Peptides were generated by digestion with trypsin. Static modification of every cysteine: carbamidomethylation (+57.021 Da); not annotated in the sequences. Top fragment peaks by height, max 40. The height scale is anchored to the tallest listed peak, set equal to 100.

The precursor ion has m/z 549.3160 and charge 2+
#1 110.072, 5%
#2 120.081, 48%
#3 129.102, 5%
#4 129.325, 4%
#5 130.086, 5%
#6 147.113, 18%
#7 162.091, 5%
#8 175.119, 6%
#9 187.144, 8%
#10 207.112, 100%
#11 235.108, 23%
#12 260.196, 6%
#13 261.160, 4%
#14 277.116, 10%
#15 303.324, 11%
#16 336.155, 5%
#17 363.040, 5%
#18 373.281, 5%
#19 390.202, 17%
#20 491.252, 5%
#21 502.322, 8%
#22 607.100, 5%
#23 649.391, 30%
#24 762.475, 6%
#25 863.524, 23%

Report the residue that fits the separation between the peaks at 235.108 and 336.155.
Gap 101.047: threonine (T), residue mass 101.048.

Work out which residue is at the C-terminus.
That is lysine (K).

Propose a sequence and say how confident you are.
SFTLFELLK
Reliability: very strong, 99%
Alternatives: none found

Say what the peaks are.
imm(F) = 120.081, y1-H2O = 129.102, y1-NH3 = 130.086, y1 = 147.113, a2 = 207.112, b2 = 235.108, y2 = 260.196, LF internal = 261.160, FE internal = 277.116, b3 = 336.155, y3 = 373.281, LFE internal = 390.202, TLFE internal = 491.252, y4 = 502.322, y5 = 649.391, y6 = 762.475, y7 = 863.524

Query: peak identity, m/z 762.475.
m/z 762.475, ion y6, the last 6 residues (LFELLK), charge 1+.

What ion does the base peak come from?
For m/z 207.112, the assignment is a2: the first 2 residues (SF), charge 1+, minus CO.